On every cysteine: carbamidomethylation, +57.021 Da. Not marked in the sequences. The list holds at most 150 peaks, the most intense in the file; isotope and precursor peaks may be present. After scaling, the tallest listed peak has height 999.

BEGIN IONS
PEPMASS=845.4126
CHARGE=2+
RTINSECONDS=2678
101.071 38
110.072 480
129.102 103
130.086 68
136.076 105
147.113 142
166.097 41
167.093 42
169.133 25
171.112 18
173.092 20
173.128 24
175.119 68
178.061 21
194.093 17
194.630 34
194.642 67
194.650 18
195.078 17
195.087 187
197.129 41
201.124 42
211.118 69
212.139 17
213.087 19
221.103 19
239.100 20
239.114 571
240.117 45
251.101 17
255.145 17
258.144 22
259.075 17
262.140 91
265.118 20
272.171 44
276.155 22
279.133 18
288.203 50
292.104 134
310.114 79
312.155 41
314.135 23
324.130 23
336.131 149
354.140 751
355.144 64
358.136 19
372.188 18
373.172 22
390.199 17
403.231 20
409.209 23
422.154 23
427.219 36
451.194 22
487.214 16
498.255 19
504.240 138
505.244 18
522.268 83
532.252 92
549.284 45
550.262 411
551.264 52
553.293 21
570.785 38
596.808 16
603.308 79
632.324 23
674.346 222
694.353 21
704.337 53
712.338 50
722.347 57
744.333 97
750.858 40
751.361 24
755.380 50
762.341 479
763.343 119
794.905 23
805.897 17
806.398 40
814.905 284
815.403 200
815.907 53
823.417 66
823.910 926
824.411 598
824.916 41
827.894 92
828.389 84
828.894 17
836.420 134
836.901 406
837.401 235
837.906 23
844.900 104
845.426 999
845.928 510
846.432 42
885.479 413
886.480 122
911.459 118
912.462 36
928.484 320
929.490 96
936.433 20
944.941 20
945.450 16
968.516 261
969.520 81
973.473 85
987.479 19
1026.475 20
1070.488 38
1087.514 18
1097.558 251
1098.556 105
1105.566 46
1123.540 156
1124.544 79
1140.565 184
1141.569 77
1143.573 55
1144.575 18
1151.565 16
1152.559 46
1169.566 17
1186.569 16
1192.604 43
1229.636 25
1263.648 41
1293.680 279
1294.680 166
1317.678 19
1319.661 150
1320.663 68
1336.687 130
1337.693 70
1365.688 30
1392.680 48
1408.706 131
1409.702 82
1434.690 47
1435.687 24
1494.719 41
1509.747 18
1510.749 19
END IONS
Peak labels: 147.113 is y(1) +K; 262.140 is y(2) +D; 390.199 is y(3) +Q; 504.240 is y(4) +N; 603.308 is y(5) +V; 674.346 is y(6) +A; 928.484 is y(8) +PR[+0.9840]; 1140.565 is y(10) +PD; 570.785 is y(10) 2+; 1336.687 is y(12) +PV; 239.114 is b(2) +HT; 354.140 is b(3) +D; 451.194 is b(4) +P; 550.262 is b(5) +V; 762.341 is b(7) +PD; 1087.514 is b(10) +PR[+0.9840]A; 129.102 is y(1)-H2O; 130.086 is y(1)-NH3; 372.188 is y(3)-H2O; 373.172 is y(3)-NH3; 487.214 is y(4)-NH3; 911.459 is y(8)-NH3; 1123.540 is y(10)-NH3; 1319.661 is y(12)-NH3; 1434.690 is y(13)-NH3; 221.103 is b(2)-H2O; 336.131 is b(3)-H2O; 532.252 is b(5)-H2O; 744.333 is b(7)-H2O; 1070.488 is b(10)-NH3; 1169.566 is b(11)-NH3; 211.118 is a(2); 522.268 is a(5); 836.901 is precursor-NH3 2+; 169.133 is PV-CO internal; 171.112 is AV internal; 197.129 is PV internal; 213.087 is DP internal; 255.145 is PR[+0.9840] internal; 312.155 is DPV internal; 314.135 is TDP internal; 358.136 is NQD internal; 409.209 is DPVP internal; 101.071 is immonium Q; 110.072 is immonium H; 240.117 is b(2) 13C; 355.144 is b(3) 13C; 505.244 is y(4) 13C; 551.264 is b(5) 13C; 763.343 is b(7) 13C; 837.401 is precursor-NH3 2+ 13C; 837.906 is precursor-NH3 2+ 13C2; 912.462 is y(8)-NH3 13C; 929.490 is y(8) 13C; 1124.544 is y(10)-NH3 13C; 1141.569 is y(10) 13C; 1320.663 is y(12)-NH3 13C; 1337.693 is y(12) 13C; 1435.687 is y(13)-NH3 13C
Proposed peptide: HTDPVPDPR[+0.9840]AVNQDK, 0.99
Mods: citrullination on R9
Elemental formula: C71H112N22O26
Calculated monoisotopic mass: 1688.8118 Da
Matched intensity: 45%
Cleavages seen: 11 of 14
Protein's organism: Homo sapiens
Neutral mass: 1688.811 Da

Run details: Organism(s): Homo sapiens. Recorded for this sample: material: saliva; clinical group: healthy; fraction: 5. The protein sample was treated with trypsin for digestion. These are HCD spectra.